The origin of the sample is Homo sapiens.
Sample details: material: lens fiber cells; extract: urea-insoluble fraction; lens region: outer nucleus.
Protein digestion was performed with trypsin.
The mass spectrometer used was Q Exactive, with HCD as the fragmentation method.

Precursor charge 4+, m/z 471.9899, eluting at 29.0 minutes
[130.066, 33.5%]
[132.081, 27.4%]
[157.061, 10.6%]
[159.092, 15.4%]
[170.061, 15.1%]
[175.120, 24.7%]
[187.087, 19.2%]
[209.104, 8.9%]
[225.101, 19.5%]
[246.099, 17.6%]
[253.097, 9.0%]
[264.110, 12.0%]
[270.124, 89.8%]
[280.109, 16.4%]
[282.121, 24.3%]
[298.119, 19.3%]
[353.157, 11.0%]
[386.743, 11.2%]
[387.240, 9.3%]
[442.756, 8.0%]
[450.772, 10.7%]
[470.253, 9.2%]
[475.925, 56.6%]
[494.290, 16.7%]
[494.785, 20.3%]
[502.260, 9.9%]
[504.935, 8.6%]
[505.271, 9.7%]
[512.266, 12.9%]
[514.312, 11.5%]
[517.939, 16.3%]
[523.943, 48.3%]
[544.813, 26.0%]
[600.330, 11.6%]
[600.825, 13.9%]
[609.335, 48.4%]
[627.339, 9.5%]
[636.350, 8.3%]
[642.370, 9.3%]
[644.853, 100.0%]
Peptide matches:
1. EWGSHAQ[Deamidated]TSQIQSIRR: 98%
Formula: C79H125N27O27
Precursor mass error: +3.5 ppm
Protein: Beta-crystallin A3 (CRYBA1, P05813)
Organism: Homo sapiens
Stretches of unproven order: E1-W2, I11-R15
Labelled peaks:
- 159.092: W immonium
- 175.120: y1
- 209.104: internal HA
- 264.110: internal GSH-H2O
- 282.121: internal GSH
- 298.119: b2-H2O
- 353.157: internal GSHA
- 386.743: y6++
- 450.772: y7++
- 475.925: y12+++
- 494.290: y8++
- 504.935: y13+++
- 505.271: y13+++ isotope
- 514.312: y4-NH3
- 523.943: y14+++
- 544.813: y9++
- 600.330: y10-H2O++
- 600.825: y10-NH3++
- 609.335: y10++
- 642.370: y5-NH3
- 644.853: y11++